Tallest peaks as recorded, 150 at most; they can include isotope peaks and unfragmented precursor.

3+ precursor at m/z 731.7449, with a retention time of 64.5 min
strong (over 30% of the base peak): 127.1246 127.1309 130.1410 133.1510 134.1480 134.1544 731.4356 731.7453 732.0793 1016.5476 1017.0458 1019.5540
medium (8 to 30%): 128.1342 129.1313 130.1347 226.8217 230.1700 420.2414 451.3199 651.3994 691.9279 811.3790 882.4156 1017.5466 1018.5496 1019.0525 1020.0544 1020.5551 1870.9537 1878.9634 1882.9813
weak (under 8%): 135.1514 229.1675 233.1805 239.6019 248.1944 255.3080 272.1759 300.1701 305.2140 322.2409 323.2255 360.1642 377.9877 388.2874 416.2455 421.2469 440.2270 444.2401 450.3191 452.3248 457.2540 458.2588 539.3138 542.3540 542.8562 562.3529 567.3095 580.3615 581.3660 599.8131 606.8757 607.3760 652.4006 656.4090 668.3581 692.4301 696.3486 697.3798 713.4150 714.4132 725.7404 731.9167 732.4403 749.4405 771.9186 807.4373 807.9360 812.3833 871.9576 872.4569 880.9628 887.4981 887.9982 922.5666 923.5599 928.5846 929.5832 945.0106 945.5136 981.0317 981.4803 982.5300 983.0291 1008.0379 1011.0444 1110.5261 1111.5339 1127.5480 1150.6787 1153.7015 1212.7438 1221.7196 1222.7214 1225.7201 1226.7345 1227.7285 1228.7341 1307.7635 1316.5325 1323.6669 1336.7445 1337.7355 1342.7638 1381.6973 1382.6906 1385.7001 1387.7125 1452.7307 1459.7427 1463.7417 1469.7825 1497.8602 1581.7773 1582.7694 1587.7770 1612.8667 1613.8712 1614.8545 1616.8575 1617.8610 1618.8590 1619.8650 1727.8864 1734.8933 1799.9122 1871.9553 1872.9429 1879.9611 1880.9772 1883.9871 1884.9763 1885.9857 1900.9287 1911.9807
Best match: [TMTpro]-DFEDAVEK[TMTpro]AEK[TMTpro] (99%)
PTMs: a TMTpro tag on the N-terminus, a TMTpro tag on K8 and a TMTpro tag on K11
Molecular formula: C79[13C]21H160N16[15N]6O31
Monoisotopic mass: 2192.2146 Da
Share of listed intensity explained: 54%
Bond coverage: 10 of 10
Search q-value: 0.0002
Order taken from the database: none
Explained peaks:
| m/z | ion |
|---|---|
| 451.3199 | y1 |
| 580.3615 | y2 |
| 651.3994 | y3 |
| 542.3540 | y4²⁺ |
| 1212.7438 | y5 |
| 606.8757 | y5²⁺ |
| 656.4090 | y6²⁺ |
| 691.9279 | y7²⁺ |
| 749.4405 | y8²⁺ |
| 887.4981 | y10²⁺ |
| 420.2414 | b1 |
| 567.3095 | b2 |
| 696.3486 | b3 |
| 811.3790 | b4 |
| 882.4156 | b5 |
| 981.4803 | b6 |
| 1110.5261 | b7 |
| 771.9186 | b8²⁺ |
| 807.4373 | b9²⁺ |
| 871.9576 | b10²⁺ |
| 562.3529 | y2-H2O |
| 539.3138 | a2 |
| 668.3581 | a3 |
| 725.7404 | p-H2O³⁺ |
| 731.7453 | p³⁺ |
| 305.2140 | whole tag |
| 127.1246 | reporter ion |
| 127.1309 | reporter ion |
| 128.1342 | reporter ion |
| 129.1313 | reporter ion |
| 130.1347 | reporter ion |
| 130.1410 | reporter ion |
| 133.1510 | reporter ion |
| 134.1480 | reporter ion |
| 134.1544 | reporter ion |
| 135.1514 | reporter ion |
| 421.2469 | b1 iso1 |
| 452.3248 | y1 iso1 |
| 542.8562 | y4²⁺ iso1 |
| 581.3660 | y2 iso1 |
| 607.3760 | y5²⁺ iso1 |
| 652.4006 | y3 iso1 |
| 692.4301 | y7²⁺ iso1 |
| 732.0793 | p³⁺ iso1 |
| 807.9360 | b9²⁺ iso1 |
| 812.3833 | b4 iso1 |
| 872.4569 | b10²⁺ iso1 |
| 887.9982 | y10²⁺ iso1 |
| 1111.5339 | b7 iso1 |

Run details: The protease used was trypsin. The experiment used Orbitrap Fusion Lumos as its mass spectrometer.